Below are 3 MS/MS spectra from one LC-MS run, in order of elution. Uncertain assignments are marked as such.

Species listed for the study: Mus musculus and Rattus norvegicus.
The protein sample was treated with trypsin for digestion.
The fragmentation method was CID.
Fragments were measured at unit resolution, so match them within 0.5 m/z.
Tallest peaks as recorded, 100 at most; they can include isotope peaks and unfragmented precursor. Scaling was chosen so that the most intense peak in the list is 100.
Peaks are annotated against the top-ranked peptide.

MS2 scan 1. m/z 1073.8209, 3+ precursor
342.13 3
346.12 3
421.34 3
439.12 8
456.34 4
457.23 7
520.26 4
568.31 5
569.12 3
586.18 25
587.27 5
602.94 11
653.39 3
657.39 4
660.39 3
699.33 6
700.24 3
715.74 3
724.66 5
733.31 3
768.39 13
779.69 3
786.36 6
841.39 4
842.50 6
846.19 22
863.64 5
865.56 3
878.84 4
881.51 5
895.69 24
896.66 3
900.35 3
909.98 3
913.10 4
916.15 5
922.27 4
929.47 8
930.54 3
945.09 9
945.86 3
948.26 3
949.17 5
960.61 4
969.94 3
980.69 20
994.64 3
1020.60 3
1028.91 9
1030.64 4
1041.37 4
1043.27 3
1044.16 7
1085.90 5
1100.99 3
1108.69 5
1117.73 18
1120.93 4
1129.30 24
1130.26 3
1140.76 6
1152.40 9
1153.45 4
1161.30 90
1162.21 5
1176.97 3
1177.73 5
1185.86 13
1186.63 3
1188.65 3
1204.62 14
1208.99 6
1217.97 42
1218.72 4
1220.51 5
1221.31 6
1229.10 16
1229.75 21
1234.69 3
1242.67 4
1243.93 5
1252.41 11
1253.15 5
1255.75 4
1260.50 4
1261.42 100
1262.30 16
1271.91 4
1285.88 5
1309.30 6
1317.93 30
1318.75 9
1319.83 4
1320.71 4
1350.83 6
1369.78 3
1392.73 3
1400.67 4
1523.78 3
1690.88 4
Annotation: 342.13 (b3); 421.34 (y3); 439.12 (b4-H2O); 457.23 (b4); 520.26 (y4); 586.18 (b5); 587.27 (b5 13C); 602.94 (y10²⁺); 657.39 (y5); 699.33 (b6); 700.24 (b6 13C); 768.39 (b7-H2O or y6-NH3); 786.36 (b7); 842.50 (y7); 846.19 (y14²⁺); 895.69 (y15²⁺); 929.47 (y8); 930.54 (y8 13C); 945.09 (y16²⁺); 980.69 (y17²⁺); 1117.73 (y19²⁺); 1152.40 (y20-H2O²⁺ or y20-NH3²⁺); 1161.30 (y20²⁺); 1204.62 (y10); 1217.97 (b22²⁺ or y21²⁺); 1252.41 (y22-H2O²⁺ or y22-NH3²⁺); 1260.50 (b11); 1261.42 (y22²⁺); 1317.93 (y23²⁺); 1350.83 (b24²⁺); 1690.88 (y14)
Best match: C(+39.99)PTDELSLSNC(+57.02)AVVNEKDFQSGQHVM(+15.99)VR [0.70]; else other [0.30]

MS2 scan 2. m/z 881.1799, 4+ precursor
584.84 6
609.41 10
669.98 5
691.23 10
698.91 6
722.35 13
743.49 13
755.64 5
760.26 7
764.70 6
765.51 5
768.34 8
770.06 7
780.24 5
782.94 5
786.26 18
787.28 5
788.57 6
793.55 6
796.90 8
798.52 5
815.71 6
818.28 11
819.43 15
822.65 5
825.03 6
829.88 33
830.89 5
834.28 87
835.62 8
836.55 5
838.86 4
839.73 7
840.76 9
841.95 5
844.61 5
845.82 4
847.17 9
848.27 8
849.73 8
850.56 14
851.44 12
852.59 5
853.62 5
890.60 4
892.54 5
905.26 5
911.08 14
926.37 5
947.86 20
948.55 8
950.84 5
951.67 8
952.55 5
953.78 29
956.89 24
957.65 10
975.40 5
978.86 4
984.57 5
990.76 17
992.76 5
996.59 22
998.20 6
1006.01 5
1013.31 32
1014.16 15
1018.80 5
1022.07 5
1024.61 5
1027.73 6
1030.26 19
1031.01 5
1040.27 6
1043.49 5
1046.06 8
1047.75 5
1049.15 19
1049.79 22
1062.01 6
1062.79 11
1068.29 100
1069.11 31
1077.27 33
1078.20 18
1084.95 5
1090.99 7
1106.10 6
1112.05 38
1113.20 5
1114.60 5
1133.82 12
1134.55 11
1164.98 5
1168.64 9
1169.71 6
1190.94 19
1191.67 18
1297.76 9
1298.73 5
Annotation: 609.41 (y5); 722.35 (y6); 793.55 (y7); 850.56 (y8); 951.67 (y9); 952.55 (y9 13C); 1062.79 (y29³⁺ or b19²⁺); 1077.27 (y19²⁺); 1168.64 (y11); 1169.71 (y11 13C); 1297.76 (y12); 1298.73 (y12 13C)
Best match: TSM(+15.99)GGTQQQFVEGVRMEEIVEGC(+57.02)TGALHILAR selected as M+1 [0.75]; else TSMGGTQQQFVEGVRM(+15.99)EEIVEGC(+57.02)TGALHILAR selected as M+1 [0.25]

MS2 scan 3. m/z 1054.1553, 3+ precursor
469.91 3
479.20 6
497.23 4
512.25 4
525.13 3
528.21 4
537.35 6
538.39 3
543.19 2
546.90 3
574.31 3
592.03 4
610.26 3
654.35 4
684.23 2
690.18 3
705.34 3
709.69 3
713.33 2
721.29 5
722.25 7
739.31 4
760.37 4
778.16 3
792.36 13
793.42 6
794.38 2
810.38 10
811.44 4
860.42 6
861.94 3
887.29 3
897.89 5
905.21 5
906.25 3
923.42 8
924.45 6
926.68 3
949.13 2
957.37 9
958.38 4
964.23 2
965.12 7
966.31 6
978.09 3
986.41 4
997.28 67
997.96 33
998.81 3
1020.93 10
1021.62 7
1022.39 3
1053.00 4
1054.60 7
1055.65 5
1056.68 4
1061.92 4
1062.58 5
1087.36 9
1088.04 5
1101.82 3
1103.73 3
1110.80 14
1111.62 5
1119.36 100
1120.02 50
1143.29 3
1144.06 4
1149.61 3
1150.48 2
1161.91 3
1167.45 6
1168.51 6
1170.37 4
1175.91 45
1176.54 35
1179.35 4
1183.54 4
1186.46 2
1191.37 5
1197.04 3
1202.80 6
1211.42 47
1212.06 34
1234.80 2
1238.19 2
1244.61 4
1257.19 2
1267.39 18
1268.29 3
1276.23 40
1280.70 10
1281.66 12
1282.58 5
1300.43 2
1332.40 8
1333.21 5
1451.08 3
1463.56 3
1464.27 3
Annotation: 497.23 (b4); 537.35 (y5); 610.26 (b5); 721.29 (b6-H2O); 739.31 (b6); 792.36 (b7-H2O); 793.42 (b7-H2O 13C); 810.38 (b7); 811.44 (b7 13C); 860.42 (y8); 897.89 (y16²⁺); 923.42 (b8); 924.45 (b8 13C); 957.37 (y9); 958.38 (y9 13C); 997.28 (y18²⁺); 1119.36 (y20²⁺); 1167.45 (b10); 1175.91 (y21²⁺); 1183.54 (y11); 1211.42 (y22²⁺); 1280.70 (y12)
Best match: SFDFLEALDEPTM(+15.99)ETHPEPPPPEPAPPR selected as M+1 [0.99]
Intensity explained: 42%
Residues whose order the peaks leave open: S1-F4, D9-E10, P11-T12, M13-H16, E18-P19, P21-E23, P24-R28